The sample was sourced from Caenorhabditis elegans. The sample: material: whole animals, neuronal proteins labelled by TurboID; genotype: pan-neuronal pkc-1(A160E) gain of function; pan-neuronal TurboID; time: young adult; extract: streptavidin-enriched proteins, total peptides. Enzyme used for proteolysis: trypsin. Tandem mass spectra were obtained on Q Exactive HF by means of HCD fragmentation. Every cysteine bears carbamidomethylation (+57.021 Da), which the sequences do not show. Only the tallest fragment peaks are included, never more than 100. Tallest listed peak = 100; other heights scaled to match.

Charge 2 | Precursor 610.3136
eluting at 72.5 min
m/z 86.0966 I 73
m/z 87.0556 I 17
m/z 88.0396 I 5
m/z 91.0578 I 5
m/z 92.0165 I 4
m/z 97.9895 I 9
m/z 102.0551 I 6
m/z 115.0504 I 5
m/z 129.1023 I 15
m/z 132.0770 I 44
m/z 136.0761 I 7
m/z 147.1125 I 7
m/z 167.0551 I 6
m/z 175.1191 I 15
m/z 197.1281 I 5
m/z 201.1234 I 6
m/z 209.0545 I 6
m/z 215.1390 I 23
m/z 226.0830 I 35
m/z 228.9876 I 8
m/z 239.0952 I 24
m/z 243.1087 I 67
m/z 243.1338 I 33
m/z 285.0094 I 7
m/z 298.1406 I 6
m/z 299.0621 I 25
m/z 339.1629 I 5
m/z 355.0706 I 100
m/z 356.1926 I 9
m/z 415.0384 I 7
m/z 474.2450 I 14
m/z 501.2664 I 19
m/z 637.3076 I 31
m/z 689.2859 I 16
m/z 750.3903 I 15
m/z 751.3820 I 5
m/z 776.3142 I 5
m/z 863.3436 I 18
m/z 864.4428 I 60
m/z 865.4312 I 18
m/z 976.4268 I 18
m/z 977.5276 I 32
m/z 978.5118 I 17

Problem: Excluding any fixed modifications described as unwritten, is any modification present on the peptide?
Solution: None to report.

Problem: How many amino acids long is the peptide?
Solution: 10 residues.

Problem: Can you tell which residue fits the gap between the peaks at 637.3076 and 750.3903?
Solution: Observed 113.0827, residue mass 113.0841, matched to leucine or isoleucine (L/I).

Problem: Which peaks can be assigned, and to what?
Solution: 86.0966 -> imm L/I, 87.0556 -> a1, 136.0761 -> imm Y, 175.1191 -> y1, 226.0830 -> b2-17, 243.1087 -> b2, 339.1629 -> b3-17, 356.1926 -> b3, 474.2450 -> y4, 637.3076 -> y5, 750.3903 -> y6, 864.4428 -> y7, 977.5276 -> y8

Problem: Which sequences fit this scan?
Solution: {"NQINIYNANR": "99%"}

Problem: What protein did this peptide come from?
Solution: Probable multifunctional protein ADE2 (paic-1, Q10457), residues 411 to 420.

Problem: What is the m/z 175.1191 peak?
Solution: That peak, m/z 175.1191, is y1: the last residue (R), charge 1+.

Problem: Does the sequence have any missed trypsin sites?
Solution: None were missed.